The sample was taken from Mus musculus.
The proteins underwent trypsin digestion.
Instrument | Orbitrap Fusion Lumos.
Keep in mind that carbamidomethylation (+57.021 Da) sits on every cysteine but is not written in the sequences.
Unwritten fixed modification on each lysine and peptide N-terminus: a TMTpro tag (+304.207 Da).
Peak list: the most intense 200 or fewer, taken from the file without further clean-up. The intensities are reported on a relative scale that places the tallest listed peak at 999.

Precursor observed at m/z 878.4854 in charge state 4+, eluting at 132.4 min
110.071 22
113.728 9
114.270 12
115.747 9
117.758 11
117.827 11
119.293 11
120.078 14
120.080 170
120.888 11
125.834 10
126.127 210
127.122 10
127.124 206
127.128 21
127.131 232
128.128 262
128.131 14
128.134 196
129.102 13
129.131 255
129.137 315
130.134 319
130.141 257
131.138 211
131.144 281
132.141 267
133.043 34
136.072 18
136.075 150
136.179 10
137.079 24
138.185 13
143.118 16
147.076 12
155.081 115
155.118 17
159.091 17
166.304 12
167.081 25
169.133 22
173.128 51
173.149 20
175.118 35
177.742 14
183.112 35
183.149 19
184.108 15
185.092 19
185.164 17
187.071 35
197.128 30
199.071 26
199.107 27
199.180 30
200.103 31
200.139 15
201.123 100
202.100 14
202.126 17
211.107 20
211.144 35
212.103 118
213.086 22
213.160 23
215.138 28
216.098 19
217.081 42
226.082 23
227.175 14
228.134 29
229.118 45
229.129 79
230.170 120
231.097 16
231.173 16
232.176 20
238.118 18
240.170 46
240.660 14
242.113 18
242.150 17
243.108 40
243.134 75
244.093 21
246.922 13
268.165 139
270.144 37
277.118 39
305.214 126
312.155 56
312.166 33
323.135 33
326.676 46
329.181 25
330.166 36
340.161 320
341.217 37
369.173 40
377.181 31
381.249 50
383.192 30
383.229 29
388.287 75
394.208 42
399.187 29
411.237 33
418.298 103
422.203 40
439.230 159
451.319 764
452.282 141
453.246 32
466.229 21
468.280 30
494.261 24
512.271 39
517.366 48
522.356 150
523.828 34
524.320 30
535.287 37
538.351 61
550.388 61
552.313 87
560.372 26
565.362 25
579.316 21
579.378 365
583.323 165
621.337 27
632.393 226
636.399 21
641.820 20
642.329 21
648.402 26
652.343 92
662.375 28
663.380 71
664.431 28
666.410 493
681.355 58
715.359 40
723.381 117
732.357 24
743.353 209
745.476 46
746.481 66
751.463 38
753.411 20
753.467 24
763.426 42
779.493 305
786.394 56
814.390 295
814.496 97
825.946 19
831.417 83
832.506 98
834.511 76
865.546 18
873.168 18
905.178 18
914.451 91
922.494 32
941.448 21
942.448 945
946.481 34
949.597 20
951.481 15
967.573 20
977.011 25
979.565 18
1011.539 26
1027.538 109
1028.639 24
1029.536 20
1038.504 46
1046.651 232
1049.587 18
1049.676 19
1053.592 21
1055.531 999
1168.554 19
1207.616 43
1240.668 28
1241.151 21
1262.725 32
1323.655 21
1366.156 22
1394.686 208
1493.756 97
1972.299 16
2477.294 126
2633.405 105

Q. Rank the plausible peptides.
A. FMCAQLPNQVLESISIIDTPGILSGAK
Confidence: near certain

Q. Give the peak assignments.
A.
120.080: imm(F)
126.127: tag reporter
127.122: tag reporter
127.124: tag reporter
127.128: tag reporter
127.131: tag reporter
128.128: tag reporter
128.131: tag reporter
128.134: tag reporter
129.131: tag reporter
129.137: tag reporter
130.134: tag reporter
130.141: tag reporter
131.138: tag reporter
131.144: tag reporter
132.141: tag reporter
133.043: imm(C(cam))
155.081: int. PG
173.128: int. SI-CO
183.112: int. SI-H2O
183.149: int. LP-CO
184.108: int. PN-CO
185.164: int. VL-CO
199.071: int. ES-H2O
199.107: int. TP
199.180: int. II-CO
200.103: int. AQ
200.139: int. QV-CO
201.123: int. SI
202.126: int. SI isotope
211.144: int. LP
212.103: int. PN
213.160: int. VL
215.138: int. LE-CO
216.098: int. SGA
217.081: int. ES
227.175: int. II
228.134: int. QV
229.118: int. ID
242.150: int. QL
243.108: int. NQ
243.134: int. LE
268.165: int. PGI
305.214: cleaved tag
312.155: int. LES-H2O
329.181: int. LSGA
330.166: int. LES
340.161: int. PNQ
341.217: int. QVL
381.249: y5-H2O++
439.230: int. PNQV
451.319: y1+
452.282: b1+
453.246: int. QLPN
468.280: int. PGILS
522.356: y2+
523.828: y8++
552.313: int. PNQVL
579.378: y3+
583.323: b2+
648.402: y4-H2O+
666.410: y4+
681.355: int. PNQVLE
715.359: a3+
743.353: b3+
779.493: y5+
786.394: a4+
814.390: b4+
914.451: a5+
942.448: b5+
949.597: y7+
1027.538: a6+
1028.639: y8-H2O+
1038.504: b6-NH3+
1046.651: y8+
1055.531: b6+
1262.725: y10+
1394.686: b9+
1493.756: b10+